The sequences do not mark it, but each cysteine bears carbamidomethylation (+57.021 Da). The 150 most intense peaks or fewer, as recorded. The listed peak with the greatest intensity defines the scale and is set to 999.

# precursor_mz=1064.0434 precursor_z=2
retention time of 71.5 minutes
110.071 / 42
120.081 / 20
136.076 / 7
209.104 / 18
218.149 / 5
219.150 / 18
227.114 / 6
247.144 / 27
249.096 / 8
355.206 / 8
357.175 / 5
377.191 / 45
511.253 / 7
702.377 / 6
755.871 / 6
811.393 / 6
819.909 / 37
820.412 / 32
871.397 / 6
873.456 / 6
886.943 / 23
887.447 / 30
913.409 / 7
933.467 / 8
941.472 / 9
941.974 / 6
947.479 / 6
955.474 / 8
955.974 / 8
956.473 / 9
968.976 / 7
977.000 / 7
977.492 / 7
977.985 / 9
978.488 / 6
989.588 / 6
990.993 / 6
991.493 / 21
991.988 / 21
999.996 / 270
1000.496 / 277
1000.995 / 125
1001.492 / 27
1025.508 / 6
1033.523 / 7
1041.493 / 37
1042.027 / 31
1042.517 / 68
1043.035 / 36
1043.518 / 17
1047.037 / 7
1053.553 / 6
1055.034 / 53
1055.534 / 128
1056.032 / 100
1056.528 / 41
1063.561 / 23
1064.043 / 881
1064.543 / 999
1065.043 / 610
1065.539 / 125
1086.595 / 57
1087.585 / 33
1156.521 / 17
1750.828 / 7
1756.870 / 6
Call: VFLENVIRDAVTYTEHAK and a sodium ion in place of a proton (+21.982 Da), position not fixed by the fragments
Certainty: 90%
Protein match: Histone H4 (H4C1, P62805)
Neutral mass: 2126.072 Da
Annotated peaks:
- 110.071: H immonium
- 120.081: F immonium
- 136.076: Y immonium
- 209.104: int HA
- 218.149: y2+
- 219.150: a2+
- 247.144: b2+
- 355.206: y3+
- 357.175: int LEN
- 702.377: b6+
- 811.393: y14-NH3++
- 819.909: y14++
- 820.412: y14++ isotope
- 871.397: y7+
- 886.943: b15++
- 887.447: b15++ isotope
- 955.474: b16++
- 955.974: b16++ isotope
- 956.473: b16++ 2nd isotope
- 990.993: b17++
- 1041.493: y9+
- 1055.034: precursor-H2O++
- 1055.534: precursor-NH3++
- 1056.032: precursor-NH3++ isotope
- 1056.528: precursor-NH3++ 2nd isotope
- 1064.043: precursor++
- 1064.543: precursor++ isotope
- 1065.043: precursor++ 2nd isotope
- 1065.539: precursor++ 3rd isotope
- 1086.595: b9+
- 1156.521: y10+
- 1750.828: y15-NH3+

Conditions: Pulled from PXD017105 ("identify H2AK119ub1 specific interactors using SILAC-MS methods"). Species of origin: Homo sapiens. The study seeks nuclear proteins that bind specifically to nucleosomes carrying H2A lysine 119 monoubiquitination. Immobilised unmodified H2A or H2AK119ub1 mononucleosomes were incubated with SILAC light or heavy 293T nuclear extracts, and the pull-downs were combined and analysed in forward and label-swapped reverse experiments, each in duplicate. Conditions of this sample: strain: HEK293T; material: nuclear extract pull-down; extract: mononucleosome pull-down, in-gel digest; bait: H2AK119ub1 mononucleosome and unmodified H2A mononucleosome mixed. For digestion, trypsin was used. Acquisition: HCD on Q Exactive.